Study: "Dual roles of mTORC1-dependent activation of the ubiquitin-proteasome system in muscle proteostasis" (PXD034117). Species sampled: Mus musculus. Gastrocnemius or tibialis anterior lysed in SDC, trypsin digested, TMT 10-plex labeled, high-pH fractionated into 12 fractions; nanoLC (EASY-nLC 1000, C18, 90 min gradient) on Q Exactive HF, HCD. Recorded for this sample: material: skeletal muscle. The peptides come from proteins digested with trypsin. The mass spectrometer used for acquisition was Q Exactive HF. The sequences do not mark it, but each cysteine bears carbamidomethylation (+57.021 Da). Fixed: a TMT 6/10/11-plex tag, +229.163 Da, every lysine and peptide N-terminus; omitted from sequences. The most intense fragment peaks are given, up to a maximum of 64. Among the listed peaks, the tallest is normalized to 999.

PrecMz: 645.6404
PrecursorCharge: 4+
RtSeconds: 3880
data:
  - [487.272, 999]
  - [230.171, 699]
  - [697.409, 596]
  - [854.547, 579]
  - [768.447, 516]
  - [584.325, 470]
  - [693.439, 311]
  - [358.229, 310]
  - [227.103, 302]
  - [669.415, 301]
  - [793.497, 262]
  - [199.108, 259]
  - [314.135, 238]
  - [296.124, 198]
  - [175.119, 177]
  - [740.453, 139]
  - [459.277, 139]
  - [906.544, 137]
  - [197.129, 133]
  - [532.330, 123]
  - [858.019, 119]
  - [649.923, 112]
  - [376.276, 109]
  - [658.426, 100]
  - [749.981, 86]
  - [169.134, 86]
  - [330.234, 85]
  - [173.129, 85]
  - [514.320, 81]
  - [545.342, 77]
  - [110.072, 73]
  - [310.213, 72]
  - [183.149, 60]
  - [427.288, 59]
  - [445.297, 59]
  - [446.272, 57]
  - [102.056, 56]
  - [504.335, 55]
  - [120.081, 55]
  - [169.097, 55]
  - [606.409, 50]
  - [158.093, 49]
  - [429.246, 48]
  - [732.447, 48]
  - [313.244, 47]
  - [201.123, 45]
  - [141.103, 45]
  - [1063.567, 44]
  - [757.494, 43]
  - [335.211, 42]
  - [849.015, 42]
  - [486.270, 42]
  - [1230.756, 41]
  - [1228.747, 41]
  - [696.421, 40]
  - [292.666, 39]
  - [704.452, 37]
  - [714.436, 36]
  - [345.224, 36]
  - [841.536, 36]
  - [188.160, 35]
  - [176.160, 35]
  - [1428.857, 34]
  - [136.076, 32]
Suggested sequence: QEPIAPESISSKPVIVTGLR (very high)
Formula: C110[13C]8H201N27[15N]2O34
Monoisotopic mass: 2578.5100 Da
Organism: Mus musculus
Measured neutral mass: 2578.532 Da
Order not fixed by the main ion series: G18-L19
Annotation:
487.27,b2
230.17,whole tag
697.41,b4
854.55,y8
768.45,b5
584.33,b3
693.44,y11^2
358.23,b1
227.10,EP internal
669.42,a4
793.50,y13^2
199.11,EP-28 internal
314.14,PES internal
296.12,PES-18 internal
175.12,y1
740.45,a5
459.28,a2
906.54,y15^2
197.13,PV internal
532.33,SSK internal
858.02,y14^2
649.92,y10^2
658.43,y6
749.98,y12^2
169.13,PV-28 internal
330.23,a1
173.13,SI-28 internal
514.32,SSK-18 internal
545.34,y5
310.21,PVI internal
427.29,SK-18 internal
445.30,SK internal
446.27,y4
102.06,imm(E)
169.10,AP internal
606.41,y9^2
158.09,y1-17
429.25,y4-17
201.12,SI internal
141.10,AP-28 internal
1063.57,b8-18
757.49,y7
849.02,y14-18^2
345.22,y3